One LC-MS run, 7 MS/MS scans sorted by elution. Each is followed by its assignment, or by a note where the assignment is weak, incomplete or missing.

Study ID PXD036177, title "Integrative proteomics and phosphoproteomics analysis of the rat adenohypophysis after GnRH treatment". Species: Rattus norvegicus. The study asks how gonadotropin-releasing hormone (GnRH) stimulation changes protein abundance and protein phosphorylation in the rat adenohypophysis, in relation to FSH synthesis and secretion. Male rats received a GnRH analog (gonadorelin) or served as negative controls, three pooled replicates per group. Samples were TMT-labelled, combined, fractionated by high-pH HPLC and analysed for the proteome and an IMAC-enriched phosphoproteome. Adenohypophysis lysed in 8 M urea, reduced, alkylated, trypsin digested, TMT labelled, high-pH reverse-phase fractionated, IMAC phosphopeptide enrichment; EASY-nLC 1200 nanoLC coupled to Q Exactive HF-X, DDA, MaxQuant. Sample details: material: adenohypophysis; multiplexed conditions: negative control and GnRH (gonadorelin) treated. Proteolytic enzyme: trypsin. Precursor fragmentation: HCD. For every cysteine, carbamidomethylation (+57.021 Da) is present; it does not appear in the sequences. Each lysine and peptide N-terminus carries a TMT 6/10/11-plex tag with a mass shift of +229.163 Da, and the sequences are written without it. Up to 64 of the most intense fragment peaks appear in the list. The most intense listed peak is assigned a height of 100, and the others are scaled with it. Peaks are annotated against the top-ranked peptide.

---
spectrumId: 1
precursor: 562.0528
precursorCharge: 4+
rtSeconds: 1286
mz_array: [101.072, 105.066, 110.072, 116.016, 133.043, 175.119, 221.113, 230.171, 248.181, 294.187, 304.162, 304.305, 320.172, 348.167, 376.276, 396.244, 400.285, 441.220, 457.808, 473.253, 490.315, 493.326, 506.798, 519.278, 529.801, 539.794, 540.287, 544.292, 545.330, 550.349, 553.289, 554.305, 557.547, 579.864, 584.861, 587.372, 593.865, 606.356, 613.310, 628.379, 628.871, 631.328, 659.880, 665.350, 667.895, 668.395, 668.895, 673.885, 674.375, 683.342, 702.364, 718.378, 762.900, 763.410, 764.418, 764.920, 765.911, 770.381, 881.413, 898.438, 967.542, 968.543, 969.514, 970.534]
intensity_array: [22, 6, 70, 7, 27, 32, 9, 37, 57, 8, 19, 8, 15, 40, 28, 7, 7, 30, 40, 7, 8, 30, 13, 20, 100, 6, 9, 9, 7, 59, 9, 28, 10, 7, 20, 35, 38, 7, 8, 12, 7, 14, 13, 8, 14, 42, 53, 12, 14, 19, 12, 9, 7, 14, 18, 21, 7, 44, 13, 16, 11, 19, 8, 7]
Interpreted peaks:
175.119,y1
304.162,y2
441.220,y3
221.113,y3(2+)
554.305,y4
683.342,y5
770.381,y6
898.438,y7
457.808,b4(2+)
493.326,b5(2+)
550.349,b6(2+)
593.865,b7(2+)
673.885,b8(2+)
881.413,y7-17
584.861,b7-18(2+)
557.547,p-17(4+)
101.072,imm(Q)
110.072,imm(H)
133.043,imm(C(cam))
230.171,tag ion
Match: KVLDANSCQSELHER isolated at M+1, probability 99%
Formula: C88[13C]8H160N26[15N]2O31S | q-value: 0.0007 | Taxon: Rattus norvegicus | Order not shown by the fragments: K1-D4

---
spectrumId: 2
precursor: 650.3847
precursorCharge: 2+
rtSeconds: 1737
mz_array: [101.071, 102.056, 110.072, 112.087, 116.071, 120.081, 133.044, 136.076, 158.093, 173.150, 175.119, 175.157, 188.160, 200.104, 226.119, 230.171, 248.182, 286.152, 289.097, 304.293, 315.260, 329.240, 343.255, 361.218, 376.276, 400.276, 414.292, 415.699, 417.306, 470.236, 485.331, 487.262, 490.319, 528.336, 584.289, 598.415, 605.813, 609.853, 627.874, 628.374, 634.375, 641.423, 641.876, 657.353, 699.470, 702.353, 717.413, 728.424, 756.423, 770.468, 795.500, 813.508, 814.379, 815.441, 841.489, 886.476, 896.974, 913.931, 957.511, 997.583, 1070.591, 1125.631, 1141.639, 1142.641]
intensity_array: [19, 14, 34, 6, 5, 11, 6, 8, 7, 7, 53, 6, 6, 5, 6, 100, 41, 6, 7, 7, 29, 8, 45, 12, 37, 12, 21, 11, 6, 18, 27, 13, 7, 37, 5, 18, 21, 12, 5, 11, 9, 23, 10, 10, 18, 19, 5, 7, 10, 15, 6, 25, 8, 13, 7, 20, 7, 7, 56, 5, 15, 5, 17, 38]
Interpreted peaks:
175.119,y1
487.262,y4
702.353,y6
815.441,y7
886.476,y8
957.511,y9
343.255,b1
414.292,b2
485.331,b3
598.415,b4
699.470,b5
813.508,b6
997.583,b8
1125.631,b9
158.093,y1-17
286.152,y2-17
470.236,y4-17
584.289,y5-17
795.500,b6-18
315.260,a1
641.876,p-17(2+)
101.071,imm(Q)
112.087,imm(R-17)
230.171,tag ion
Match: IAAITNPSQR, probability 99%
Formula: C53[13C]4H99N16[15N]O17 | Precursor mass error: +3.0 ppm | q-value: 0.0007 | Taxon: Rattus norvegicus | Order not shown by the fragments: P7-S8

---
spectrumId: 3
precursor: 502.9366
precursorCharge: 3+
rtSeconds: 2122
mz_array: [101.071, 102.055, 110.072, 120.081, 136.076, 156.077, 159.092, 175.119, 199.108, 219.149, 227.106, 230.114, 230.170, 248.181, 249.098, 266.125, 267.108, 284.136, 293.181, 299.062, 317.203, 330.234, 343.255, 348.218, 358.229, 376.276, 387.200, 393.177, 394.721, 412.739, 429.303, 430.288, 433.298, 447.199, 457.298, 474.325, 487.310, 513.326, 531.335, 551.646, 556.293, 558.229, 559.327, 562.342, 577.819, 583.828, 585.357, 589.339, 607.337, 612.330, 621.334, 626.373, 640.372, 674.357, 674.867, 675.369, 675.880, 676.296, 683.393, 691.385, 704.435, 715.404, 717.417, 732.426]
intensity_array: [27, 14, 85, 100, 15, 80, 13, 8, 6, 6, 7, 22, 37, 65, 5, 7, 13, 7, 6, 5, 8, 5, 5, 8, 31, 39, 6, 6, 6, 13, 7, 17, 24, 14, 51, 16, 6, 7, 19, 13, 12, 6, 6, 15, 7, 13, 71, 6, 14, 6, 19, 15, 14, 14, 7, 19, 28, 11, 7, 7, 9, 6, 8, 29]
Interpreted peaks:
156.077,y1
284.136,y2
447.199,y3
358.229,b2
457.298,b3
585.357,b4
732.426,b5
266.125,y2-18
267.108,y2-17
558.229,y4-17
715.404,b5-17
330.234,a2
429.303,a3
230.114,internal TQ
393.177,internal TQY
101.071,imm(Q)
110.072,imm(H)
120.081,imm(F)
136.076,imm(Y)
230.170,tag ion
Match: GAVQFVTQYQH, probability 99%
Formula: C66[13C]4H104N17[15N]O19 | Precursor mass error: +3.3 ppm | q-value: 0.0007 | Taxon: Rattus norvegicus | Order not shown by the fragments: G1-A2, V6-Q8

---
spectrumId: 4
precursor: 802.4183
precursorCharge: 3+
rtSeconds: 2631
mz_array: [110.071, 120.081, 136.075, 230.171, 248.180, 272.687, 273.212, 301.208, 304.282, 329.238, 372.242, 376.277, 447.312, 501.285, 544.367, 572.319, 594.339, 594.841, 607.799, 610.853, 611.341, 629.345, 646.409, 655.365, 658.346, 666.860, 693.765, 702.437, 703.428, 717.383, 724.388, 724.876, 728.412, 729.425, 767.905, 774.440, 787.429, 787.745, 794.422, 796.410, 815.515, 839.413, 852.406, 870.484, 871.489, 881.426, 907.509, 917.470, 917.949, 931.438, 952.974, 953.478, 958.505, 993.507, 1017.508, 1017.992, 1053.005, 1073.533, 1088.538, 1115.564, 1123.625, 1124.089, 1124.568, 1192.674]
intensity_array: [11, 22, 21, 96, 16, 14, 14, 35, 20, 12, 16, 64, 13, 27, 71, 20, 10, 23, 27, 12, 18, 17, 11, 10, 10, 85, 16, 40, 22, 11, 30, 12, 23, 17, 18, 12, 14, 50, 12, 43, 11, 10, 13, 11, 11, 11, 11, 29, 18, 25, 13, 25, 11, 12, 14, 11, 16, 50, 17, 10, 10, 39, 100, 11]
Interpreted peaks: none
Match: unassigned

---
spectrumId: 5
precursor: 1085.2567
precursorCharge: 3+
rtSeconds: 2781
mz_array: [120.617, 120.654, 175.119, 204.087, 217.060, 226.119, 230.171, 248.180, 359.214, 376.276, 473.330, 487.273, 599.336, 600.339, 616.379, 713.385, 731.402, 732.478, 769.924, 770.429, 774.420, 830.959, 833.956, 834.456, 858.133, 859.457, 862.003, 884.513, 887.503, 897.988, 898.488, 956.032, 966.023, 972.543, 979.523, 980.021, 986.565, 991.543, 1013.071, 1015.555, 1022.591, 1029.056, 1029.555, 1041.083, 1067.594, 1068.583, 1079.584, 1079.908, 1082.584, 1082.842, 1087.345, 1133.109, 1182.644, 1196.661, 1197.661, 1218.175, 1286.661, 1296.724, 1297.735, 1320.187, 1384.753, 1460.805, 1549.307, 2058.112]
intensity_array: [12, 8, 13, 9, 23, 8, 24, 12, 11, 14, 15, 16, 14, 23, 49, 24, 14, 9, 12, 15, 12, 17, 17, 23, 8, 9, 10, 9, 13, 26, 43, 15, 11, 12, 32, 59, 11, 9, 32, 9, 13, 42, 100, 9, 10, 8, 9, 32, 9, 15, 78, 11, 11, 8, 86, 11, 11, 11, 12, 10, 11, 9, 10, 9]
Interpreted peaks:
175.119,y1
616.379,y5
731.402,y6
859.457,y7
972.543,y8
1197.661,y10
599.336,y10(2+)
359.214,b1
487.273,b2
600.339,b6(2+)
1296.724,b7
713.385,b8(2+)
769.924,b9(2+)
833.956,b10(2+)
897.988,b11(2+)
979.523,b12(2+)
1029.056,b13(2+)
1182.644,b6-17
1068.583,b14-18(2+)
1133.109,b15-17(2+)
1079.584,p-17(3+)
230.171,tag ion
770.429,b9(2+)+i
834.456,b10(2+)+i
898.488,b11(2+)+i
980.021,b12(2+)+i
1029.555,b13(2+)+i
1297.735,b7+i
Match: EQPEKEPELQQYVPQLQN[Deamidated]NTILR, probability 98%
Formula: C138[13C]8H235N35[15N]2O46 | Precursor mass error: +2.7 ppm | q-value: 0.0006 | Taxon: Rattus norvegicus | Order not shown by the fragments: P3-E6, P14-Q15, N19-L22

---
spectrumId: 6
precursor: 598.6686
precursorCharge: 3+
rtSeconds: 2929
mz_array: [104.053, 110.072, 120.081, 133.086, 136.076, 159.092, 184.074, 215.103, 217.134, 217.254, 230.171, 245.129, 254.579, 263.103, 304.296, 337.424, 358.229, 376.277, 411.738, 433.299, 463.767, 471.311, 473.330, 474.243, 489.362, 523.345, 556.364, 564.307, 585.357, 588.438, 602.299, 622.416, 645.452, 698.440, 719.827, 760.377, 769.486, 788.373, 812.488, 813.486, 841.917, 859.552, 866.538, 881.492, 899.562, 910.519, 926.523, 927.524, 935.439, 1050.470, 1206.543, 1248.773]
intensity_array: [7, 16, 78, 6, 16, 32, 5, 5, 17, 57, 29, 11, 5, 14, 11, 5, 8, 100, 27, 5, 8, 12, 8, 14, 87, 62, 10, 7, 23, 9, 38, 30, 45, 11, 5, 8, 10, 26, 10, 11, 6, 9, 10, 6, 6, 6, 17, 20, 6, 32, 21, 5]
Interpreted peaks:
376.277,y1
489.362,y2
588.438,y3
645.452,y4
859.552,y6
474.243,b2
602.299,b3
788.373,b4
935.439,b5
1050.470,b6
1206.543,b8
215.103,internal DV
263.103,internal FD
120.081,imm(F)
159.092,imm(W)
230.171,tag ion
Match: EN[Deamidated]QWFDVGVIK, probability 98%
Formula: C78[13C]8H130N16[15N]2O23 | Precursor mass error: +4.1 ppm | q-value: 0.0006 | Taxon: Rattus norvegicus | Order not shown by the fragments: E1-N2

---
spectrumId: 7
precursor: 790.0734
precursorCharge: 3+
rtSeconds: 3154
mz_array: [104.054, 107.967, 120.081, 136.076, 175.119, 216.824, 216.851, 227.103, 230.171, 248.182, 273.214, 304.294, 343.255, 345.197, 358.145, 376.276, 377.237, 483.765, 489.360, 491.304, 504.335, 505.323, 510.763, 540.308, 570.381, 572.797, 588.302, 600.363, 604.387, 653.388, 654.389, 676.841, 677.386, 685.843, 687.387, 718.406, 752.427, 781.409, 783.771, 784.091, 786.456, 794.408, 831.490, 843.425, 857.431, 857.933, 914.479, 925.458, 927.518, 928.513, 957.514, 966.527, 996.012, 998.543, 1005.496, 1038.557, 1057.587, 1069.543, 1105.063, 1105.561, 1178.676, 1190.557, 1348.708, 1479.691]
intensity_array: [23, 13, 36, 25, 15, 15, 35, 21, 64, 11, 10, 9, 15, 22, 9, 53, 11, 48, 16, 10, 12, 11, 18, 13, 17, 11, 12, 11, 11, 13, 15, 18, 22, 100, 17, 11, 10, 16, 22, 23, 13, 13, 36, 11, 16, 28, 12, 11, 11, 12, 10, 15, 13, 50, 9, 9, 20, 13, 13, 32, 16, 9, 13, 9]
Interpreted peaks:
175.119,y1
781.409,y6
685.843,y11(2+)
343.255,b1
600.363,b3
687.387,b4
786.456,b5
998.543,b7
1105.561,y9-17
676.841,y11-18(2+)
136.076,imm(Y)
230.171,tag ion
Match: LQESVPDPELIDLIYCGR + a sodium ion in place of a proton (+21.982 Da) (site open), probability 40%